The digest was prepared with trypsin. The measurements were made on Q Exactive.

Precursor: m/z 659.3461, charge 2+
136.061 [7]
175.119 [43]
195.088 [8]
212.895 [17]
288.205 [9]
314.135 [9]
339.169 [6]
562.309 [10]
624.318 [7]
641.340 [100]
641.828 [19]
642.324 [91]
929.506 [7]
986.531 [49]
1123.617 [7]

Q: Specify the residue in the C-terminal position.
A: Arginine, symbol R.

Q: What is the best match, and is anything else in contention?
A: GHHGHYLVELR (99%)

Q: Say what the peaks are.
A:
- y1, 175.119
- b2, 195.088
- y2, 288.205
- b3-H2O, 314.135
- y9(2+), 562.309
- y7, 929.506
- y8, 986.531
- y9, 1123.617

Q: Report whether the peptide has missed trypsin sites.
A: Zero.

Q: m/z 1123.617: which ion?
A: The ion at m/z 1123.617 is y9, corresponding to the last 9 residues (HGHYLVELR), charge 1+.